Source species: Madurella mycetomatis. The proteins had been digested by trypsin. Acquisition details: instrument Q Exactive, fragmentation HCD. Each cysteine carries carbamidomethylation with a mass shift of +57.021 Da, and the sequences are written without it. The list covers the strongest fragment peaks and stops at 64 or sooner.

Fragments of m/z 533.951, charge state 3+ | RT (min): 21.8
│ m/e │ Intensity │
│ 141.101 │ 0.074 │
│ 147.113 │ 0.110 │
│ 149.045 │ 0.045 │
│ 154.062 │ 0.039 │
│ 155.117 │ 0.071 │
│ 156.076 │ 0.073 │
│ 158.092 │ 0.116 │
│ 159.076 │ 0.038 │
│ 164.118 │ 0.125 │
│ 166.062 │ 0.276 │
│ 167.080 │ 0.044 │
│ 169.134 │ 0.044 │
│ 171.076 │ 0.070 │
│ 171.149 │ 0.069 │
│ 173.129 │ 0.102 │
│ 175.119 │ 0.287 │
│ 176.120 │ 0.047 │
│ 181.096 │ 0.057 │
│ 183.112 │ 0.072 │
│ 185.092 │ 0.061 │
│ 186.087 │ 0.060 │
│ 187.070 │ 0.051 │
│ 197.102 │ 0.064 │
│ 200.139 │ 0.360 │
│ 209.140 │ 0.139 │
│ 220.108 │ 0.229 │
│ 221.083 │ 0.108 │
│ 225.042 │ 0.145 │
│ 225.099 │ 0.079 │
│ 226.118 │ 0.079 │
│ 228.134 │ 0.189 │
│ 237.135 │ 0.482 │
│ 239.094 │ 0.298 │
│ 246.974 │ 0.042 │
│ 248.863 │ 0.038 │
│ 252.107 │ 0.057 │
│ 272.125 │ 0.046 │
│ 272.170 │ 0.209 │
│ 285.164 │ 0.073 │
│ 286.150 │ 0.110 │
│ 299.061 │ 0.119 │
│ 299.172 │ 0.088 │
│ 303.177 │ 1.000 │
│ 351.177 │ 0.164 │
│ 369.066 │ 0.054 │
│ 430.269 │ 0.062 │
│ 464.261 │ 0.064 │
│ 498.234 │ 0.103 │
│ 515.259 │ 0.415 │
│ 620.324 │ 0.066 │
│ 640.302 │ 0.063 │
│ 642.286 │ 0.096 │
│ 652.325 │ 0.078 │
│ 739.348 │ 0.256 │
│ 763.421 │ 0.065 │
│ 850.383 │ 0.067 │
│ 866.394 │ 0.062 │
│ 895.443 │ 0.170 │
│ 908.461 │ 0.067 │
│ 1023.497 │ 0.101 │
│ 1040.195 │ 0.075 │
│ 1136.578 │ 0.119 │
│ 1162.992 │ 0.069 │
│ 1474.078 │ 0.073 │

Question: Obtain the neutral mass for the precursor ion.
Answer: 1598.831 Da, from (m/z − 1.00728) × 3.

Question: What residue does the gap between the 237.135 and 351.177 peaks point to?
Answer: They sit 114.042 apart, and that matches asparagine (N) (residue mass 114.043).

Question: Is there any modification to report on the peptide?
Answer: No modifications to list.

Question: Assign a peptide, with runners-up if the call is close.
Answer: VHNILQGVSHPDQR (0.99)

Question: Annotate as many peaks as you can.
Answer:
* 175.119 = y1
* 303.177 = y2
* 515.259 = y4
* 652.325 = y5
* 739.348 = y6
* 895.443 = y8
* 1023.497 = y9
* 1136.578 = y10
* 237.135 = b2
* 351.177 = b3
* 464.261 = b4
* 158.092 = y1-NH3
* 286.150 = y2-NH3
* 498.234 = y4-NH3
* 209.140 = a2
* 186.087 = int(QG)
* 197.102 = int(SH-CO)
* 200.139 = int(NI-CO)
* 225.099 = int(SH)
* 228.134 = int(NI)
* 252.107 = int(HN)
* 299.172 = int(LQG)